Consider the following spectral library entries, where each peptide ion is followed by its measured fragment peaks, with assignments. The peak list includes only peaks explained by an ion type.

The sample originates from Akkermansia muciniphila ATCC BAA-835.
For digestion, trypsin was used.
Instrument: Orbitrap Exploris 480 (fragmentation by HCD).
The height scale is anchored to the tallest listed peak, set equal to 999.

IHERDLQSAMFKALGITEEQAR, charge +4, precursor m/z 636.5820
101.07,429 Q immonium;102.05,568 E immonium;104.05,362 M immonium;110.07,845 H immonium;120.08,908 F immonium;175.12,508 y1;251.15,294 b2;490.25,326 b8++;503.26,384 y4;525.77,266 b9++
632.30,557 y5;733.35,971 y6;736.41,378 a6;764.40,402 b6;846.44,295 y7;903.46,999 y8;1016.54,285 y9;1087.59,277 y10
ID confidence: near certain, 99%

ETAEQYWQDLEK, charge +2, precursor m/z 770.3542
101.07,128 Q immonium;102.06,221 a1;129.10,206 y1-H2O;130.09,64 y1-NH3;136.08,118 Y immonium;147.11,184 y1;159.09,99 W immonium;173.09,137 TA internal;201.09,369 AE internal;203.10,152 a2
213.09,354 b2-H2O;231.10,147 b2;240.10,108 EQ-H2O internal;258.11,129 EQ internal;258.15,110 y2-H2O;276.16,143 y2;284.12,321 b3-H2O;302.13,118 b3;311.13,50 AEQ-H2O internal;315.15,54 WQ internal
329.15,153 AEQ internal;389.24,174 y3;413.16,261 b4-H2O;431.18,102 b4;504.27,399 y4;541.23,133 b5-H2O;546.26,109 y8-H2O++;593.24,83 YWQD internal;614.32,89 y5-H2O;615.30,134 y5-NH3
632.33,428 y5;818.40,996 y6;981.47,999 y7;1091.52,105 y8-H2O;1092.50,381 y8-NH3;1109.53,406 y8;1220.57,95 y9-H2O;1221.55,64 y9-NH3;1238.57,314 y9;1309.61,288 y10
ID confidence: near certain, 99%

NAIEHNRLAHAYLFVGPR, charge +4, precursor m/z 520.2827
110.07,361 H immonium;120.08,512 F immonium;136.08,482 Y immonium;158.09,467 a2;175.12,105 y1;186.09,256 b2;272.17,81 y2;299.17,75 b3;312.17,133 y3-NH3;329.19,740 y3
428.26,824 y4;510.28,65 b9++;530.29,82 y9++;550.97,158 y14+++;557.30,120 y10-NH3++;570.29,82 b10-NH3++;575.33,999 y5;578.80,388 b10++;593.99,185 y15+++;605.81,142 b11-NH3++
614.32,516 b11++;631.68,323 y16+++;655.36,163 y17+++;687.34,89 b12-NH3++;688.42,533 y6;695.85,400 b12++;743.88,71 b13-NH3++;752.39,125 b13++;757.42,112 y13++;825.95,157 y14++
851.48,336 y7;890.47,101 y15++;895.47,164 b16-NH3++;922.52,251 y8;1019.54,94 b9
ID confidence: near certain, 99%

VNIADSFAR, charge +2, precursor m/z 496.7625
120.08,36 F immonium;175.12,95 y1;186.12,115 a2;197.09,132 b2-NH3;200.14,146 NI-CO internal;214.12,714 b2;228.13,42 NI internal;229.13,25 y2-NH3;246.16,19 y2;299.17,17 NIA internal
310.18,29 b3-NH3;327.20,73 b3;376.20,20 y3-NH3;381.21,19 b4-NH3;393.22,34 y3;480.26,373 y4;577.27,21 y5-H2O;595.28,574 y5;648.31,20 y6-H2O;649.30,20 y6-NH3
666.32,999 y6;779.40,643 y7;876.42,68 y8-NH3;893.45,268 y8
ID confidence: near certain, 99%

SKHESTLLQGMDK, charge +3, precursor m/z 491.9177
101.07,209 Q immonium;110.07,765 H immonium;129.10,730 y1-H2O;130.09,232 y1-NH3;147.11,506 y1;242.15,231 LQ internal;262.14,344 y2;267.11,273 HE internal;280.63,112 y5-H2O++;383.20,228 b7-H2O++
392.20,306 b7++;393.18,130 y3;450.20,846 y4;560.25,323 y5-H2O;561.23,999 y5-NH3;578.26,718 y5;652.31,197 b6-H2O;670.32,278 b6;691.34,794 y6;765.39,366 b7-H2O
783.40,532 b7;804.43,149 y7;896.48,113 b8
ID confidence: near certain, 99%